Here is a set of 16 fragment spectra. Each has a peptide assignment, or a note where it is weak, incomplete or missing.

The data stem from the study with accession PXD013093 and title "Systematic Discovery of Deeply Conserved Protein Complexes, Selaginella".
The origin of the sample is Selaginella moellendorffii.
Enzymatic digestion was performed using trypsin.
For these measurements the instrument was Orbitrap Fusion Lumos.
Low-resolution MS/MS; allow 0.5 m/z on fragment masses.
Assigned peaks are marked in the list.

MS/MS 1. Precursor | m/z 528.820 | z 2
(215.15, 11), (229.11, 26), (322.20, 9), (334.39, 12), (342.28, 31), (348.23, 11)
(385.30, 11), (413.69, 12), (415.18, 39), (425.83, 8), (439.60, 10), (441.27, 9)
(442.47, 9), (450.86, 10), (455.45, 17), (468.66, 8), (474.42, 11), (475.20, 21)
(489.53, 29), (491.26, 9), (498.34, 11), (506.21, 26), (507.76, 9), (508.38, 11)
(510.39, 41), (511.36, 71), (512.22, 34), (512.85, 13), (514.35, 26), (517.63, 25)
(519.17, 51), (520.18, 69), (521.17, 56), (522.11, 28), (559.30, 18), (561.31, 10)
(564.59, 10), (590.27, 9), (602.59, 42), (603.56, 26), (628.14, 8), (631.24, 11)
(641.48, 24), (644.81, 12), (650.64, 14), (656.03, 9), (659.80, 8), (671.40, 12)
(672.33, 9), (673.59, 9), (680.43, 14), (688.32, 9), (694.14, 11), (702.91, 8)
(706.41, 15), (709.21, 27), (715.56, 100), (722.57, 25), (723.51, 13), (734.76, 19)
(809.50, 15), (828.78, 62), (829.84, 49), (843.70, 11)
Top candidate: none found

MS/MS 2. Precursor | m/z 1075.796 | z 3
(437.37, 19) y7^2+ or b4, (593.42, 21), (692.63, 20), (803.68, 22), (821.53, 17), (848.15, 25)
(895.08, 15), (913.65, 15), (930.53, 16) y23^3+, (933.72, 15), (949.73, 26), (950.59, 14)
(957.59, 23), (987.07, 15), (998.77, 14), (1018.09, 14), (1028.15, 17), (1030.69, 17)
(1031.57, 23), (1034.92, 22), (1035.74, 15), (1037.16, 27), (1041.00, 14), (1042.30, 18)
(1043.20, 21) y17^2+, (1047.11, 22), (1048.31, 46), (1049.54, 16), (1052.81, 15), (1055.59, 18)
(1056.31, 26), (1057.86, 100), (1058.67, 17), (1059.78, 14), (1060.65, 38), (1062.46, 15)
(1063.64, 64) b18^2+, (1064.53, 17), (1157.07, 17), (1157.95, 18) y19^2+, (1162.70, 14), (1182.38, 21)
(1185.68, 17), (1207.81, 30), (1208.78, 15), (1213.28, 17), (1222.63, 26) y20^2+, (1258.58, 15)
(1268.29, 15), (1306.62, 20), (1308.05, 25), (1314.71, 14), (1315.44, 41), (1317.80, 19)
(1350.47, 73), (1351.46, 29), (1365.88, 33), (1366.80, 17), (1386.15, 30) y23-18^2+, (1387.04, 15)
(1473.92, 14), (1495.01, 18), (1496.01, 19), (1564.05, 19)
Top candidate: MMSSSEEEDDQDEEELLQRALEEQAQR
Estimated confidence: low, 45%

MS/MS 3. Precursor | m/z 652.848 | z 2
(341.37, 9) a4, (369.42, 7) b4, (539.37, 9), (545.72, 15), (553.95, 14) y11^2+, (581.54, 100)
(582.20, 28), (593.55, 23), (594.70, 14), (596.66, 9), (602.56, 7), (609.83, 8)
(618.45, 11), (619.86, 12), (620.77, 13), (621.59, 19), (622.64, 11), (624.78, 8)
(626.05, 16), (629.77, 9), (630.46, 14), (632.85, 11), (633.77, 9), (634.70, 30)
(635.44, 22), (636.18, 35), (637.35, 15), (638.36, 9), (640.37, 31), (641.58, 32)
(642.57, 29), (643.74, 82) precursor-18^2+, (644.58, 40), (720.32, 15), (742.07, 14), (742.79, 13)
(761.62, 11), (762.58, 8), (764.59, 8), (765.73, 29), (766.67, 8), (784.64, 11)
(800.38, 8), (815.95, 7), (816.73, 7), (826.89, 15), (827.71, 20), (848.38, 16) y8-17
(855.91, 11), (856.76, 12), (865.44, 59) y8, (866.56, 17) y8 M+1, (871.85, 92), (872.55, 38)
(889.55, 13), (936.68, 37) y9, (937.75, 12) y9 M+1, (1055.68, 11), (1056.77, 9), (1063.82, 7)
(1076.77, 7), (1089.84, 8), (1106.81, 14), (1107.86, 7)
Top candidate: VVGIATNDM(+15.99)GIAK
Estimated confidence: low, 50%

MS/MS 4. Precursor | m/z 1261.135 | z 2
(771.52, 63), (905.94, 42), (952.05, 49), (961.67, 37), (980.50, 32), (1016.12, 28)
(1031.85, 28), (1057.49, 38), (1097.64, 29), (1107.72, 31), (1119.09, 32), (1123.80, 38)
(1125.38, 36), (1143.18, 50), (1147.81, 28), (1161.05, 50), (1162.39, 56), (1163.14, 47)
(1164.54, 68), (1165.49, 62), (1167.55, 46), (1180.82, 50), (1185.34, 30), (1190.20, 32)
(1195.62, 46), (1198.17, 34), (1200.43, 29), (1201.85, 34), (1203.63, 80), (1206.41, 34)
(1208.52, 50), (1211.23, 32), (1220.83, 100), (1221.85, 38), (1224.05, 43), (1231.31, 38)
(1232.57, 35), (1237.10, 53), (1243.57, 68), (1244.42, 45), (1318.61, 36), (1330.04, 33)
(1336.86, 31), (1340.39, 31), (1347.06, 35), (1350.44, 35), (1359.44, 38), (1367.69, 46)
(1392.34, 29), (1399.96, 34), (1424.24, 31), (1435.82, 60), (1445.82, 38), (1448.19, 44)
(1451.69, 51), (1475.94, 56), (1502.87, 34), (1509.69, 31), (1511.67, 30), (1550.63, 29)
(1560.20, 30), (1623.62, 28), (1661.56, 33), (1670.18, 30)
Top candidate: unassigned

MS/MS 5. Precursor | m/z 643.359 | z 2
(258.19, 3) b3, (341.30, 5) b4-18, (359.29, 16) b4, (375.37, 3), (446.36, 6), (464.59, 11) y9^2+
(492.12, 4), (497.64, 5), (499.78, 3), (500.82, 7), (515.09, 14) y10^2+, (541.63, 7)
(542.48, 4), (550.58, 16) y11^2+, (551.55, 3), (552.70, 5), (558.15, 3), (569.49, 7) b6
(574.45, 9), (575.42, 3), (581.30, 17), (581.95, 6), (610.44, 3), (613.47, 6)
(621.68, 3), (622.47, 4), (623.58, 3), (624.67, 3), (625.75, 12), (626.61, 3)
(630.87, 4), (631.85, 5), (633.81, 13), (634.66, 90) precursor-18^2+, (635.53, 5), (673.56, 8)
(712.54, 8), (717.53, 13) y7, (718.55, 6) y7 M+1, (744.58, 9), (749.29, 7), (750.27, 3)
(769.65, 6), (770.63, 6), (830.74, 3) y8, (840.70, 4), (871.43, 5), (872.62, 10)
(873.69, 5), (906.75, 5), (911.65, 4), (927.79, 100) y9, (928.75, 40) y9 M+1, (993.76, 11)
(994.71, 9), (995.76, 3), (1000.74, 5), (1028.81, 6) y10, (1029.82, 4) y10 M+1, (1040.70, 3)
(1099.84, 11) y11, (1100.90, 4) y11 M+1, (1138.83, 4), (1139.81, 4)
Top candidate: SVATPLPTVASSR
Estimated confidence: low, 55%

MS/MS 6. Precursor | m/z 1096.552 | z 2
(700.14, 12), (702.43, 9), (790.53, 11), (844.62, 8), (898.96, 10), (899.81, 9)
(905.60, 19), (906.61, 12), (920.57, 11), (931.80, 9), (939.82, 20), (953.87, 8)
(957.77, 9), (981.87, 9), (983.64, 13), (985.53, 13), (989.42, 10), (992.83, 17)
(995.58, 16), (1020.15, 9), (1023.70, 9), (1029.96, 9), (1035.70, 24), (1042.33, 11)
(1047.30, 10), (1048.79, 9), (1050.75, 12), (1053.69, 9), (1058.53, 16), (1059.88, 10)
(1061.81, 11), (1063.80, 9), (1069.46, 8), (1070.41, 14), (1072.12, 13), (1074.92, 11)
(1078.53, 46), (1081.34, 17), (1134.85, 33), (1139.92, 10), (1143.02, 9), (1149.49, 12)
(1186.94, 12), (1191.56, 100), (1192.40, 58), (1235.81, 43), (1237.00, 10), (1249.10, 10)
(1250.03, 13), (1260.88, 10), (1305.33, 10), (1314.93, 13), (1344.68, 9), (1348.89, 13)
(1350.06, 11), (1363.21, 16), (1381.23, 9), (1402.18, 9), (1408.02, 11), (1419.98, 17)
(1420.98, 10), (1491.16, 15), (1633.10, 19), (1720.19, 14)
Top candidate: no peptide assigned

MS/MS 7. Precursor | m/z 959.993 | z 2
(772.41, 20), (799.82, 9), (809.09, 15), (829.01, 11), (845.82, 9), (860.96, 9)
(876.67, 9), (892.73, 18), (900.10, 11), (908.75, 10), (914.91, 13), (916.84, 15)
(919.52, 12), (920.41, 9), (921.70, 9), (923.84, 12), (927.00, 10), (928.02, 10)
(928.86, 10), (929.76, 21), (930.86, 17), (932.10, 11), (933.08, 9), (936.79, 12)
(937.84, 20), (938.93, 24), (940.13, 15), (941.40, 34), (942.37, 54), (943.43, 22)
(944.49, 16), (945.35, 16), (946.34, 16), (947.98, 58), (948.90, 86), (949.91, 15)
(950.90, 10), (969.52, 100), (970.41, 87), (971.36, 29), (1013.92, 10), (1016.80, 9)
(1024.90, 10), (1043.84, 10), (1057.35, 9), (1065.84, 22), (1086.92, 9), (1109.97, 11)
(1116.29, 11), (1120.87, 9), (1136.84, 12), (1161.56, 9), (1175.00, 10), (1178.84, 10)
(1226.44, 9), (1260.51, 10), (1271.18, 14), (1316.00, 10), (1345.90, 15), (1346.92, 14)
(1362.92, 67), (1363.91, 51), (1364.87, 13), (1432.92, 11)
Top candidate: unassigned

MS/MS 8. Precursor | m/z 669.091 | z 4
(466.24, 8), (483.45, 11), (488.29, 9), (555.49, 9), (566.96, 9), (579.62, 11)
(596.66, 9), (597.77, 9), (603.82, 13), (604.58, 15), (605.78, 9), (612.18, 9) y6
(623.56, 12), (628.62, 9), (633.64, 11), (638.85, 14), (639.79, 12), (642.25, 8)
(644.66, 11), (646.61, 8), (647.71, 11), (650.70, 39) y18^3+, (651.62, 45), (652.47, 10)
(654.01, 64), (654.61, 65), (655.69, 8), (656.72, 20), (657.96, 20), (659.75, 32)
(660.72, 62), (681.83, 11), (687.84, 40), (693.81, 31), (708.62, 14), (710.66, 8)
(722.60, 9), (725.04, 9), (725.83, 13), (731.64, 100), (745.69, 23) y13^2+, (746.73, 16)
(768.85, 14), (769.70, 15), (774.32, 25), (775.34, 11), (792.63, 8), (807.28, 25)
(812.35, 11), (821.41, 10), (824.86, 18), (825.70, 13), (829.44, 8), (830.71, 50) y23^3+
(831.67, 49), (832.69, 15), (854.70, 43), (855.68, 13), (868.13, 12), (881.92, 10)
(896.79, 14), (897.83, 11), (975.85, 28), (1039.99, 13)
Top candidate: ALANLIEGTEDGGILFFHYSGHGVR
Estimated confidence: high, 90%

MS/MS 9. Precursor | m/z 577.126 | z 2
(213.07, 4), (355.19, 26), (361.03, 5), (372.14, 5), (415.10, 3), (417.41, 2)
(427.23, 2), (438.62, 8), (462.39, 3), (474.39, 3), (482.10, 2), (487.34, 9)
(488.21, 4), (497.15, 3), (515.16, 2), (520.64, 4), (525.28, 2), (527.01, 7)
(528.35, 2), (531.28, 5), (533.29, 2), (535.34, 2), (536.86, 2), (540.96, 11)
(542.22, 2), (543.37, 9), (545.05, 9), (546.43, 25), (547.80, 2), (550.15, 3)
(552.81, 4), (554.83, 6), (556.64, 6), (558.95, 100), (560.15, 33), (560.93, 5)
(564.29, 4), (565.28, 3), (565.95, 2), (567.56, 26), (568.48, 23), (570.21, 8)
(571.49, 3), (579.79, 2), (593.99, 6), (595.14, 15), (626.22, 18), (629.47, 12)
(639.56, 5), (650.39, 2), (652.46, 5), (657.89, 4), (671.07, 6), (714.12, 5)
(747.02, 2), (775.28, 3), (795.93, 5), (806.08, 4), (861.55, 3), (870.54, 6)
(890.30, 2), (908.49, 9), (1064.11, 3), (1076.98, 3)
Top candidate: unknown

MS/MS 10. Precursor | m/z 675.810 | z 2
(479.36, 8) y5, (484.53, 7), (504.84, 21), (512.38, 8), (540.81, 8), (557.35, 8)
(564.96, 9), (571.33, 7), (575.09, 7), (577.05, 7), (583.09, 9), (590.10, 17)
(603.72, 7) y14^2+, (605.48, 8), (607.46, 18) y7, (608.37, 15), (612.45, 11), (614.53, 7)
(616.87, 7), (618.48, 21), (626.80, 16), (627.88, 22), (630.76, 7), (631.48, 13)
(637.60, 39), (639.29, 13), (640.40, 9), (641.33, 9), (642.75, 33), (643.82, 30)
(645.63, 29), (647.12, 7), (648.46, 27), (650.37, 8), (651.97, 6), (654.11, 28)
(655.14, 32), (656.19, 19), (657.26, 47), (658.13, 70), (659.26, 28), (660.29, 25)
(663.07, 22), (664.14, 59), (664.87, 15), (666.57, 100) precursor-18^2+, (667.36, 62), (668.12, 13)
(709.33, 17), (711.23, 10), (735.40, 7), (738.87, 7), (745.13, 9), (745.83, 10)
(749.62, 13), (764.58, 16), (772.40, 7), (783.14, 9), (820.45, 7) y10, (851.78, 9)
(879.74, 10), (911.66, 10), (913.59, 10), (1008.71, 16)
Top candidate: SGADEAAAAGAGSTSK
Estimated confidence: low, 45%

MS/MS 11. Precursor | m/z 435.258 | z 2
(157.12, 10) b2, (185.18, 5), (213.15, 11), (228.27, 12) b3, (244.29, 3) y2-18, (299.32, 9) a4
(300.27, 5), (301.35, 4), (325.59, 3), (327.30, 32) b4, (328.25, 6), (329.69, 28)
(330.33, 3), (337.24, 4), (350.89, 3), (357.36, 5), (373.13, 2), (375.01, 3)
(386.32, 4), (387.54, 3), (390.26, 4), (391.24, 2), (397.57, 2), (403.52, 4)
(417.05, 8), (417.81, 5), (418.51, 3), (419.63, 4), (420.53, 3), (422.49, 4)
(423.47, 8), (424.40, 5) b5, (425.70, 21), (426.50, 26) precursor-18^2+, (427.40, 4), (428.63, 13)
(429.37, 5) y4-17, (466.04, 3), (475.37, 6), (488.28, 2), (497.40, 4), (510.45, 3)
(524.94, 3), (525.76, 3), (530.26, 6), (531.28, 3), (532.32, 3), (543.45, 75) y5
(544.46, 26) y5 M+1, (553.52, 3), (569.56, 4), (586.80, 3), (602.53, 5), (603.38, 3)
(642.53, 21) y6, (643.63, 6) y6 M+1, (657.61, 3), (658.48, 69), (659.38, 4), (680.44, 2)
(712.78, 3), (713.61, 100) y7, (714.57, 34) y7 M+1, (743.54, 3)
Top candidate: GVAVPALDK
Estimated confidence: low, 60%

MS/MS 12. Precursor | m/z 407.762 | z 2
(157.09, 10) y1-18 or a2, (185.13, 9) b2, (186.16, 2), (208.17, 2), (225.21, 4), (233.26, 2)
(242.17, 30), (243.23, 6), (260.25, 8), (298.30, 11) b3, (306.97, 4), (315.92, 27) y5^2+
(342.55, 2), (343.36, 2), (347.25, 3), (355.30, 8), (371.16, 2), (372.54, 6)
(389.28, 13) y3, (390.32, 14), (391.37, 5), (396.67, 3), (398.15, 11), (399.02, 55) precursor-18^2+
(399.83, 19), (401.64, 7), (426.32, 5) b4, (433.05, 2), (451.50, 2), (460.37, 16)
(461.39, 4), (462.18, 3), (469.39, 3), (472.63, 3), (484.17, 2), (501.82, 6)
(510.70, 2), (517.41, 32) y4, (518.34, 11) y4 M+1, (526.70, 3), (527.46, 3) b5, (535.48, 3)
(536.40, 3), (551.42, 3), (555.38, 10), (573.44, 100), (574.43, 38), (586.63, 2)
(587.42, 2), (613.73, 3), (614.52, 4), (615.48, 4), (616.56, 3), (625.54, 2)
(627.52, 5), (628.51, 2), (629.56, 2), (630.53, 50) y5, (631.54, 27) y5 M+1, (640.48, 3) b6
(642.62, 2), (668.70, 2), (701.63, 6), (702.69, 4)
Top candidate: ALLQTLR
Estimated confidence: high, 90%

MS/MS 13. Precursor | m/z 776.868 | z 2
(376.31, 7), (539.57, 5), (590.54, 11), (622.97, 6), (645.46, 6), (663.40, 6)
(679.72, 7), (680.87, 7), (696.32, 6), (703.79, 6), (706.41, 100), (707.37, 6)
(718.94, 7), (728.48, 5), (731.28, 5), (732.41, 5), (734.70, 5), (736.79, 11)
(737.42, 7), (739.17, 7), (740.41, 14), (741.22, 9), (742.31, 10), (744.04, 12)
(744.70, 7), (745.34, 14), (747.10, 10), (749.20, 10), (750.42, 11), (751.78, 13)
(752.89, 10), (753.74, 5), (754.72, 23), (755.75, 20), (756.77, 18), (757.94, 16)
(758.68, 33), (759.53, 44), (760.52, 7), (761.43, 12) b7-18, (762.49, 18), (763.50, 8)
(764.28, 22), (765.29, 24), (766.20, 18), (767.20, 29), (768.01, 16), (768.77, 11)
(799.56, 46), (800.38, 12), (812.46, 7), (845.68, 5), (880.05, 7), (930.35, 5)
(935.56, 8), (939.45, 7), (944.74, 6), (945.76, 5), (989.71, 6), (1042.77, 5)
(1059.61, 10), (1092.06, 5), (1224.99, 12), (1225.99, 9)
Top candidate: M(+15.99)LDSTNTALDVSNR
Estimated confidence: low, 45%

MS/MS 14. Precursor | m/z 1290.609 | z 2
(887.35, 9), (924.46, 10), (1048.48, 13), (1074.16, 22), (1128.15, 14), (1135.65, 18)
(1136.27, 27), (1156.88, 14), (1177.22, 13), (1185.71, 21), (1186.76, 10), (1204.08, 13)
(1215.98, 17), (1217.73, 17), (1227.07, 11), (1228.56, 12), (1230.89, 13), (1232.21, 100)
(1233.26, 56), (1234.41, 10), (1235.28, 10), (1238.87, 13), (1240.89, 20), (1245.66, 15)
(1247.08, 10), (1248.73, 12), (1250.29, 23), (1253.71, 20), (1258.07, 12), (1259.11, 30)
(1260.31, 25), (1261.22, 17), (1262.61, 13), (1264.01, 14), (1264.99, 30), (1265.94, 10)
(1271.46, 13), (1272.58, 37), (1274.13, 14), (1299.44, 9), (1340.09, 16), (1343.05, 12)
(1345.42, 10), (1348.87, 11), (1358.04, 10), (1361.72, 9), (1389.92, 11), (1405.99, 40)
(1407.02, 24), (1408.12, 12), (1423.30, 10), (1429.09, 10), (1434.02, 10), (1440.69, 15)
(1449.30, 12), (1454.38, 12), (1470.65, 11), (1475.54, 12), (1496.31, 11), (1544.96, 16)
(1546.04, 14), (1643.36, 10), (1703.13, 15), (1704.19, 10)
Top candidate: not identified

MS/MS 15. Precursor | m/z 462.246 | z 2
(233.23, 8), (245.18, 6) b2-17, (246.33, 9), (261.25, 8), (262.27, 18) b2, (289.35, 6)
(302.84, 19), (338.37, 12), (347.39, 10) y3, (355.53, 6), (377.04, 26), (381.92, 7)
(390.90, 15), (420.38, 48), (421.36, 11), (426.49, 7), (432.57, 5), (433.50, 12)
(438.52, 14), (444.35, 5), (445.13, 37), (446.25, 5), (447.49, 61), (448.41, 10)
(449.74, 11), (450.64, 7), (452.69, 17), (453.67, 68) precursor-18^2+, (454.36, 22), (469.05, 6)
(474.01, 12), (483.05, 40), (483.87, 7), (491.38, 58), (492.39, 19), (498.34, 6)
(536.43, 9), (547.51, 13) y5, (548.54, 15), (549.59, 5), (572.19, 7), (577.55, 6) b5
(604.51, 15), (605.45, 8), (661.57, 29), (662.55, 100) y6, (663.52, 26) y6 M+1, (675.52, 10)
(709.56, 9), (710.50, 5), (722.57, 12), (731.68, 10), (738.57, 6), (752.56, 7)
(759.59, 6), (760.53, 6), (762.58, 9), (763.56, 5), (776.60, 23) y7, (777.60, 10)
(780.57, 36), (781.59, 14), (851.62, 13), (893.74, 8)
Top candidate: FNDSLSLK
Estimated confidence: moderate, 70%

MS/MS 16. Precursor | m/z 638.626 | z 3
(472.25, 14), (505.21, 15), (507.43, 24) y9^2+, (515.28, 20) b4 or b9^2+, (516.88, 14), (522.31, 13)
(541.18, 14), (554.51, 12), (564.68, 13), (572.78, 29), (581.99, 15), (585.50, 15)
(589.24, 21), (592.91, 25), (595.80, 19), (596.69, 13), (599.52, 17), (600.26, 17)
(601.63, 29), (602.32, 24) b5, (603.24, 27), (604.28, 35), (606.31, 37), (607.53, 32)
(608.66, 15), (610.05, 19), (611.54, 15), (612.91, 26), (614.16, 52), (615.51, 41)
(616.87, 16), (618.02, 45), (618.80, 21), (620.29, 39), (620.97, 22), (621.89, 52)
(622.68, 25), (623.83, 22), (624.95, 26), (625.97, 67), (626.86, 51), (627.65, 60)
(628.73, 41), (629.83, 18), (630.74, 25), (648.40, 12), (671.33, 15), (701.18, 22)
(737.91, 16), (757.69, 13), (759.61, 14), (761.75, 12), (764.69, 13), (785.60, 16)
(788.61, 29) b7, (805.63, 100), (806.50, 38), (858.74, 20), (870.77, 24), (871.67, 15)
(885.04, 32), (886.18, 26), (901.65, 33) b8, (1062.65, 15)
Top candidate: NREDSEGLQDQTADAHK
Estimated confidence: very low, 30%